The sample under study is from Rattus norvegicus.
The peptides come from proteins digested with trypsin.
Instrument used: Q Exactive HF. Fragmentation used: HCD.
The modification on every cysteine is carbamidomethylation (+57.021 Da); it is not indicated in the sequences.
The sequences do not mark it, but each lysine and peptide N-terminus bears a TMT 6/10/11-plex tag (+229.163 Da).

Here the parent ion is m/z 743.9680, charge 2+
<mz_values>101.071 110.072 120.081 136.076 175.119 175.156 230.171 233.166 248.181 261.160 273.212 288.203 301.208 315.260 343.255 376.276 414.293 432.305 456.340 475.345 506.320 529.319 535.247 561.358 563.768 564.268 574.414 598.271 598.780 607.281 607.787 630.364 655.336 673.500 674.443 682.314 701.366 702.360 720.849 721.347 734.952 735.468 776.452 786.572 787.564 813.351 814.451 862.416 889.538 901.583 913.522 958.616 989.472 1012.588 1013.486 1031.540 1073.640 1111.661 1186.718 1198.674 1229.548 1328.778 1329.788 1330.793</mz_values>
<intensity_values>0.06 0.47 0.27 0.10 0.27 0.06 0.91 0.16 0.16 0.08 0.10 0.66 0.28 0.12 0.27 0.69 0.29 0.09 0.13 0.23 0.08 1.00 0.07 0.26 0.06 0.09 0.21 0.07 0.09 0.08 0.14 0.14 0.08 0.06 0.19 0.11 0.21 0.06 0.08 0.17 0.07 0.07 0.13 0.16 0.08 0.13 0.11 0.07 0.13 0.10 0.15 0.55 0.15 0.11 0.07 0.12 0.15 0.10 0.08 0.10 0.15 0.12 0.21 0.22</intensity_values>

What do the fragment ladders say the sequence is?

The precursor is at m/z 743.9680, its charge is 2+, and its neutral mass is 1485.921 Da.

y ladder as read from the C-terminus, with water plus a proton (19.018) as the base:
y1 376.276: +357.258 = K(+229.16)
y2 475.345: +99.069 = V
y3 574.414: +99.069 = V
y5 786.572: +212.158 = a gap, perhaps L/I + V
y7 958.616: +172.044 = a gap, perhaps D + G
y8 1073.640: +115.024 = a mass that would fit D
y9 1186.718: +113.078 = L/I
What is left from the last y ion to MH+: 300.21 = A with the terminal +229.16

The b-ion series, read from the N-terminus, with a start of 1.007 (one proton):
b1 301.208: +300.201 = A with the terminal +229.16
b2 414.293: +113.085 = L/I
b3 529.319: +115.026 = a mass that would fit D
b5 701.366: +172.047 = a gap, perhaps D + G
b6 814.451: +113.085 = L/I
b7 913.522: +99.071 = V
b8 1012.588: +99.066 = V
b9 1111.661: +99.073 = V
The whole peptide (MH+ - H2O) lies 357.26 above the last b ion, matching K(+229.16)

Combined: AL<gap 115.026><gap 172.047>LVVVK. These steps give only the mass of each gap. Any L could be I.

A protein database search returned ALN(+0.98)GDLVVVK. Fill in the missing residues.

Gap 115.026 -> N(+0.98) (115.027)
Gap 172.047 -> GD (172.048)
The peptide's calculated mass is 1485.917 Da.

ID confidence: almost certain
Explained peaks: 230.171 is cleaved tag, 273.212 is a1, 301.208 is b1, 376.276 is y1, 414.293 is b2, 475.345 is y2, 529.319 is b3, 574.414 is y3, 701.366 is b5, 786.572 is y5, 814.451 is b6, 913.522 is b7, 958.616 is y7, 1012.588 is b8, 1073.640 is y8, 1111.661 is b9, 1186.718 is y9